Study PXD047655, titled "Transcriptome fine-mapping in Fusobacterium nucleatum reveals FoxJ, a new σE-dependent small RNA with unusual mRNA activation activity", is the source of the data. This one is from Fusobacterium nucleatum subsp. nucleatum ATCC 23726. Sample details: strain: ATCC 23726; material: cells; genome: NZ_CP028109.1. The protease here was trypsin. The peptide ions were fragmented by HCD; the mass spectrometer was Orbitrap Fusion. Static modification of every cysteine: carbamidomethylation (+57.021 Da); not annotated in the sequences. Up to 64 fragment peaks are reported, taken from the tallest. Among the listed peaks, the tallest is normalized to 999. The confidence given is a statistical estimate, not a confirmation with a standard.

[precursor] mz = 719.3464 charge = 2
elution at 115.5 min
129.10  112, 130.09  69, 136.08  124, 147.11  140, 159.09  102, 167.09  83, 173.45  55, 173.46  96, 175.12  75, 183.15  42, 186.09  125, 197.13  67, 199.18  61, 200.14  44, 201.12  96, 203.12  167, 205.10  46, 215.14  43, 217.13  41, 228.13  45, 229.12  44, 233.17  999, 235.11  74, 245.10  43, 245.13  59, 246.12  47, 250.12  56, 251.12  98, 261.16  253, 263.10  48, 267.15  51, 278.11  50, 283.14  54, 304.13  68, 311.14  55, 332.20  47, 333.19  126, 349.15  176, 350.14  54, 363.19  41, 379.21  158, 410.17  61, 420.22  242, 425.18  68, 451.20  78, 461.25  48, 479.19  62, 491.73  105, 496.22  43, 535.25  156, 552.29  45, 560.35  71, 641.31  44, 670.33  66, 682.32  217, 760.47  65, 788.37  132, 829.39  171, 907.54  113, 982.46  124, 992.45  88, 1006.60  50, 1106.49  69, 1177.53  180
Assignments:
129.10 → y1-H2O
130.09 → y1-NH3
136.08 → imm(Y)
147.11 → y1
159.09 → imm(W)
186.09 → int(AN)
233.17 → a2
235.11 → int(FD-CO)
250.12 → int(NY-CO)
261.16 → b2
263.10 → int(FD)
278.11 → int(NY)
283.14 → int(YF-CO)
311.14 → int(YF)
332.20 → b3
333.19 → y2
349.15 → int(ANY)
350.14 → int(FDS)
410.17 → int(FFD)
420.22 → y3
425.18 → int(NYF)
496.22 → int(ANYF)
535.25 → y4
682.32 → y5
829.39 → y6
992.45 → y7
1106.49 → y8
1177.53 → y9
Likeliest peptide: FIANYFFDSWK
Conf.: 99%
PTMs: none; Formula: C73H92N14O17; Theoretical neutral mass: 1436.6765 Da; Share of listed intensity explained: 61%; Bonds covered: 9 of 10; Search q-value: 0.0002; From protein: SCP-like protein (HMPREF0397_0547, D5RBG2); Protein positions: 184-194; Protein's organism: Fusobacterium nucleatum; Precursor neutral mass: 1436.678 Da; Residues whose order the peaks leave open: F1-I2